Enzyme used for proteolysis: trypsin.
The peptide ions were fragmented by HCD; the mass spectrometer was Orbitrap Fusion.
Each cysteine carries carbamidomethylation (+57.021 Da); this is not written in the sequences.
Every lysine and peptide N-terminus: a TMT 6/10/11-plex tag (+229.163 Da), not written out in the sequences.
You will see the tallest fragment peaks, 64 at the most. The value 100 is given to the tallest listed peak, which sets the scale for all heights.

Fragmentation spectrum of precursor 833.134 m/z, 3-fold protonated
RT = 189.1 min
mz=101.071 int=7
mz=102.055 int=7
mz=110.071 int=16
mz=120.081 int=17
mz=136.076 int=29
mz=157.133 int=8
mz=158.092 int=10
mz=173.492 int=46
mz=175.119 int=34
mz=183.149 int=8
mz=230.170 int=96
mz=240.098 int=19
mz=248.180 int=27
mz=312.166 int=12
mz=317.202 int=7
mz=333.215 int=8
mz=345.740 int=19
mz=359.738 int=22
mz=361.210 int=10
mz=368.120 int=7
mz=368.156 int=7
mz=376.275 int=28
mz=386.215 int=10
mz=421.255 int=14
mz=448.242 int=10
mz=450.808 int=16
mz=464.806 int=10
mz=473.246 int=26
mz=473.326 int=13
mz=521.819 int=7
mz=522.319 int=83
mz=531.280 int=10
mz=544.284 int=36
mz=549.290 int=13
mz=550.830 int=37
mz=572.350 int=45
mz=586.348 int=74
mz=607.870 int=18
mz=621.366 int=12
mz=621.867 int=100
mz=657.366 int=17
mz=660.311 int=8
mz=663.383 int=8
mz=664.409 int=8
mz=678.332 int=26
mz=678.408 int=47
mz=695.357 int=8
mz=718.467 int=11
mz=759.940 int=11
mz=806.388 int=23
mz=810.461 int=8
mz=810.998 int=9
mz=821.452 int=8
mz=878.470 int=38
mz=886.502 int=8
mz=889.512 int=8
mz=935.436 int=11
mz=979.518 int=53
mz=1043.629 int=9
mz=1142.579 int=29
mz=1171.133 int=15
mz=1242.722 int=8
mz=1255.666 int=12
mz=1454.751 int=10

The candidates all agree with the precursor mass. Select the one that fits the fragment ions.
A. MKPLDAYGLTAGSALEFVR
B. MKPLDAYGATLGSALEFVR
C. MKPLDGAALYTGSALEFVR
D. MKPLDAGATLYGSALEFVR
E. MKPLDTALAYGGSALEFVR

It is C, MKPLDGAALYTGSALEFVR.

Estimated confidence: 99%
Fragment ions: 175.119: y1, 421.255: y3, 663.383: y5, 821.452: y7, 878.470: y8, 979.518: y9, 1142.579: y10, 1255.666: y11, 1454.751: y14, 361.210: b1, 718.467: b2, 359.738: b2(2+), 464.806: b4(2+), 1043.629: b5, 522.319: b5(2+), 550.830: b6(2+), 586.348: b7(2+), 1242.722: b8, 621.867: b8(2+), 678.408: b9(2+), 759.940: b10(2+), 810.461: b11(2+), 158.092: y1-17, 333.215: a1, 102.055: imm. E, 120.081: imm. F, 136.076: imm. Y, 230.170: intact tag